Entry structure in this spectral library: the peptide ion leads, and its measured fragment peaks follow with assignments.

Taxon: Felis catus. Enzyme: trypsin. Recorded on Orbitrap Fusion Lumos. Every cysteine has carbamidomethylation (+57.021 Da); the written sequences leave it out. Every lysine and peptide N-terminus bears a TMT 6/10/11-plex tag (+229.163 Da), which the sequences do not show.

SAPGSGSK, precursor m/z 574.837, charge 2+
```text
[175.156]=3
[186.152]=1
[188.160]=3
[229.167]=1
[230.157]=2
[230.170]=40 (cleaved tag)
[248.181]=2
[287.191]=2
[289.207]=8 (a1)
[317.202]=31 (b1)
[330.270]=1
[342.233]=2
[358.228]=1
[360.244]=19 (a2)
[367.271]=3
[370.228]=4 (b2-H2O)
[376.276]=10 (y1)
[381.221]=8 (y6²⁺)
[388.239]=47 (b2)
[416.236]=2
[416.741]=2 (y7²⁺)
[463.307]=4 (y2)
[496.320]=1
[499.271]=2
[510.769]=27
[520.329]=9 (y3)
[522.268]=2
[542.313]=2 (b4)
[542.768]=12
[548.358]=1
[559.833]=5
[565.832]=23 (parent-H2O²⁺)
[565.880]=2
[601.351]=2 (a5)
[603.310]=5
[607.314]=2
[607.362]=7 (y4)
[629.346]=5 (b5)
[664.382]=12 (y5)
[686.364]=3 (b6)
[733.531]=2
[743.427]=2 (y6-H2O)
[745.404]=2 (a7)
[761.434]=100 (y6)
[773.399]=4 (b7)
[791.408]=9
[814.464]=1 (y7-H2O)
[832.471]=23 (y7)
[866.418]=1
[901.497]=2
[919.503]=22
[919.604]=2
[943.505]=2
[958.510]=2
[961.518]=2
[972.525]=2
[973.523]=6
[976.528]=4
[990.539]=40
[990.638]=5
[991.539]=65
[991.640]=7
[994.546]=37
[994.638]=2
```
How sure: near certain

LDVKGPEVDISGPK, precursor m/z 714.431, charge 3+
```text
[107.658]=3
[108.598]=2
[122.222]=3
[135.276]=3
[136.076]=3
[154.131]=4
[155.431]=4
[157.791]=4
[176.160]=5
[178.238]=11
[188.488]=5
[210.824]=4
[230.170]=39 (cleaved tag)
[315.260]=6 (a1)
[331.717]=4
[343.253]=9 (b1)
[376.276]=16 (y1)
[377.238]=6
[457.809]=14 (b4²⁺)
[458.281]=20 (b2)
[473.329]=14 (y2)
[486.319]=6 (b5²⁺)
[530.350]=16 (y3)
[571.340]=5
[599.369]=10 (b7²⁺)
[613.897]=5
[617.381]=23 (y4)
[648.899]=11 (b8²⁺)
[657.412]=5
[682.422]=30
[706.415]=72 (b9²⁺)
[708.427]=7 (parent-H2O³⁺)
[709.099]=6
[730.467]=16 (y5)
[756.482]=6
[762.956]=9 (b10²⁺)
[797.469]=5 (b11-H2O²⁺)
[804.889]=6
[806.471]=12 (b11²⁺)
[834.992]=5 (b12²⁺)
[842.505]=13 (y12²⁺)
[845.495]=11 (y6)
[900.018]=11 (y13²⁺)
[956.563]=7
[973.179]=4
[983.077]=8
[992.080]=100
[1117.567]=5
[1227.672]=8 (y10)
[1253.692]=9
[1270.661]=8
[1273.661]=6
[1292.009]=5
[1825.043]=9
```
How sure: near certain